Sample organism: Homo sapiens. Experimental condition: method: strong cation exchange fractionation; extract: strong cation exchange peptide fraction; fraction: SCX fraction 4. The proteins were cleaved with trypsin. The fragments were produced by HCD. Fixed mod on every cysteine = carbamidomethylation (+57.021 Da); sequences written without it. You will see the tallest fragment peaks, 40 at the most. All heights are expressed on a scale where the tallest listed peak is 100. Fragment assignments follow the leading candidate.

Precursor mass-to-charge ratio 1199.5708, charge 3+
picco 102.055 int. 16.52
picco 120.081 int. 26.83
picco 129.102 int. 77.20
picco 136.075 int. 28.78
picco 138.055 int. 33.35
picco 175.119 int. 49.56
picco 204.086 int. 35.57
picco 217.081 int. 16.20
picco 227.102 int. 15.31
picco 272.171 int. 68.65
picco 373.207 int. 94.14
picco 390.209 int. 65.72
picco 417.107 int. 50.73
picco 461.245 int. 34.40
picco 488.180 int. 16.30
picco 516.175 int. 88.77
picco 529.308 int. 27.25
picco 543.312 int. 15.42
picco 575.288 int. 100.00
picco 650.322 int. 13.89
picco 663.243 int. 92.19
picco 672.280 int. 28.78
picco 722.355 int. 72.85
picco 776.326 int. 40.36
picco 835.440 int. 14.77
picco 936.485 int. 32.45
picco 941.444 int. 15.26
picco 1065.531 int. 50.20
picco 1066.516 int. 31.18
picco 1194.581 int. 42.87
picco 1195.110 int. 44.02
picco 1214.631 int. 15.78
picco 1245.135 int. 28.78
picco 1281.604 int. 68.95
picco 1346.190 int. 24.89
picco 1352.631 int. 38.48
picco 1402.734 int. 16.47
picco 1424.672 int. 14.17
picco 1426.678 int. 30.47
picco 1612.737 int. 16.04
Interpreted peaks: 102.055 [immonium E] | 120.081 [immonium F] | 175.119 [y1+] | 217.081 [int ES] | 390.209 [y3+] | 461.245 [y4+] | 575.288 [y5+] | 672.280 [b6+] | 722.355 [y6+] | 835.440 [y7+] | 936.485 [y8+] | 1065.531 [y9+] | 1194.581 [y10+] | 1281.604 [y11+] | 1352.631 [y12+] | 1426.678 [b13+]
Possible identities:
* QADEDIQGTQNLLTSIESETAASEETLFNASQR	good, 90%
Precursor error: +4.0 ppm
Intensity explained: 43%
Bond coverage: 13 of 32
Species: Homo sapiens
Order not shown by the fragments: Q1-I6, Q7-L13, T14-A21, S31-Q32